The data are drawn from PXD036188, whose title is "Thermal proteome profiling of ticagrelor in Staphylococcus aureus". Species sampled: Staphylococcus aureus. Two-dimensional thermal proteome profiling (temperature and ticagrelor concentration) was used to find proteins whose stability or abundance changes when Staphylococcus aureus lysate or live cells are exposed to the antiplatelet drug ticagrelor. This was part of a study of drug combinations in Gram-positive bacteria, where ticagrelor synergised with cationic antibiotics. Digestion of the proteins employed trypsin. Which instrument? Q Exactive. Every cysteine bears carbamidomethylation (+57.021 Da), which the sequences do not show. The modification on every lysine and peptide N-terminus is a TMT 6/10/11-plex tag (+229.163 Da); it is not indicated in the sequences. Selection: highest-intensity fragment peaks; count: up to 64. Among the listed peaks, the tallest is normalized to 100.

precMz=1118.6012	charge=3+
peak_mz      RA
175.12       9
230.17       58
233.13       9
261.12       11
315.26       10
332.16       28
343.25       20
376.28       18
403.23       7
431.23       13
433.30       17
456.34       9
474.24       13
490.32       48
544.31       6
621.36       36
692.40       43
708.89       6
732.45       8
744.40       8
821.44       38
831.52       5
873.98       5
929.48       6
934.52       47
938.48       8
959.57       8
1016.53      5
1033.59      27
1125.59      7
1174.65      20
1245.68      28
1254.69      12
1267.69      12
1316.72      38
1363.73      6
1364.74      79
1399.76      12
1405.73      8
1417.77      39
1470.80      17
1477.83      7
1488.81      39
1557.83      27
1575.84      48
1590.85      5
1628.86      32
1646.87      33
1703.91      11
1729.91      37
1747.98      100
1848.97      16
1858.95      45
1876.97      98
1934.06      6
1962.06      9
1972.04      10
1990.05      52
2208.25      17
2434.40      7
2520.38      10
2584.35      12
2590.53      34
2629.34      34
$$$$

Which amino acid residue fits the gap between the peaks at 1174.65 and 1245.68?
Observed difference: 71.03. Matching residue: alanine (A). Residue mass: 71.04.

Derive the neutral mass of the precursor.
From (m/z − 1.00728) × 3 we get 3352.782 Da.

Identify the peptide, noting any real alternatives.
EDKQSQAATASATELPYAVLEAMGGK
Confidence: high, 99%

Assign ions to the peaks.
230.17,whole tag
233.13,internal-PY-CO
261.12,internal-PY
332.16,internal-PYA
376.28,y1
431.23,internal-PYAV
433.30,y2
474.24,b2
490.32,y3
544.31,internal-PYAVL
621.36,y4
692.40,y5
821.44,y6
934.52,y7
1033.59,y8
1125.59,b17^2
1174.65,b6
1245.68,b7
1267.69,y10
1316.72,b8
1364.74,y11
1399.76,b9-H2O
1417.77,b9
1470.80,b10-H2O
1477.83,y12
1488.81,b10
1557.83,b11-H2O
1575.84,b11
1628.86,b12-H2O
1646.87,b12
1729.91,b13-H2O
1848.97,y16-NH3
1858.95,b14-H2O
1876.97,b14
1962.06,a15
1972.04,b15-H2O
1990.05,b15

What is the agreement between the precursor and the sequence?
The mass error is +0.7 ppm, as the calculated m/z is 1118.6004.

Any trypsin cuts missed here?
missed=1; after K3.

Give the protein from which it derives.
PTS glucose EIICBA component (ptsG_3, A0A162FEP7), residues 413 to 438 (not unique: other genes encoding it, 4).

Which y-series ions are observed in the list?
y1, y2, y3, y4, y5, y6, y7, y8, y10, y11 and y12.